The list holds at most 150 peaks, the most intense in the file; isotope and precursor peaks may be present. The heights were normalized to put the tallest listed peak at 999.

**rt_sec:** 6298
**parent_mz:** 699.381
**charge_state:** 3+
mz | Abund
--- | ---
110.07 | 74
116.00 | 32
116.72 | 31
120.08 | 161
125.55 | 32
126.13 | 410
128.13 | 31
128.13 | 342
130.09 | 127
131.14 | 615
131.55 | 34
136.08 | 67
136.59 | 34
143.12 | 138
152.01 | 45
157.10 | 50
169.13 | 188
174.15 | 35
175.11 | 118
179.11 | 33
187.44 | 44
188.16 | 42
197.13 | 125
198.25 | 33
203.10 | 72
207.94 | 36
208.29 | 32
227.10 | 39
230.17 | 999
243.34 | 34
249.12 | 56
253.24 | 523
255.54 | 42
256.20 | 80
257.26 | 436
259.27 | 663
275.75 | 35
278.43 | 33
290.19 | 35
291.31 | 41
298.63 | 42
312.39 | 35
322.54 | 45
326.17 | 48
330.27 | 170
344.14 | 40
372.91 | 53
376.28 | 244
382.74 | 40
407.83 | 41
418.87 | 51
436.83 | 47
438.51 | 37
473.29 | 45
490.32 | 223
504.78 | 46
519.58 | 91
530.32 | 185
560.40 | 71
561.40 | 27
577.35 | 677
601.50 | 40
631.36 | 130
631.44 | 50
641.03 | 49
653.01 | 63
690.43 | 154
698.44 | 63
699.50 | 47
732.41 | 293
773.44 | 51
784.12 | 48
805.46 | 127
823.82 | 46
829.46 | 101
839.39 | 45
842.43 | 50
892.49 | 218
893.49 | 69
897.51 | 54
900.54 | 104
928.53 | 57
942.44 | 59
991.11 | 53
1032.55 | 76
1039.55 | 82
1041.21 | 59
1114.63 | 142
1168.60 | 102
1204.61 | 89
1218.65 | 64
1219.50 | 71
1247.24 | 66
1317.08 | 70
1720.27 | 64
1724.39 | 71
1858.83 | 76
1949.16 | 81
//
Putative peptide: TTGDK(+229.16)PVEFSDLSNK(+229.16)
How sure: high
PTMs: a TMT 6/10/11-plex tag on K5 and a TMT 6/10/11-plex tag on K15 | Molecular formula: C86[13C]8H152N20[15N]2O31 | Theoretical neutral mass: 2095.1203 Da | Cleavages seen: 11 of 14 | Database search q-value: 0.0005 | Source protein: Uncharacterized protein (MGAL_10B078685, A0A8B6CQW2) | Location: 8-22 | Organism: Mytilus galloprovincialis | Stretches of unproven order: G3-K5
Peak annotations: [(120.08, "imm F"), (126.13, "tag reporter"), (128.13, "tag reporter"), (128.13, "tag reporter"), (131.14, "tag reporter"), (175.11, "a(2)"), (203.10, "b(2)"), (230.17, "tag ion"), (326.17, "int(PVE)"), (376.28, "y(1)"), (473.29, "y(2)-NH3"), (490.32, "y(2)"), (530.32, "int(GDK(+229.16))"), (577.35, "y(3)"), (631.36, "int(TGDK(+229.16))"), (690.43, "y(4)"), (732.41, "b(5)"), (805.46, "y(5)"), (829.46, "b(6)"), (892.49, "y(6)"), (900.54, "a(7)"), (928.53, "b(7)"), (1039.55, "y(7)"), (1168.60, "y(8)")]

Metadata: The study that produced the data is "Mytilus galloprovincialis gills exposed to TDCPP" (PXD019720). Material from Mytilus galloprovincialis was analysed. Protease for the digest: trypsin. The mass spectrometer used for acquisition was LTQ Orbitrap Elite.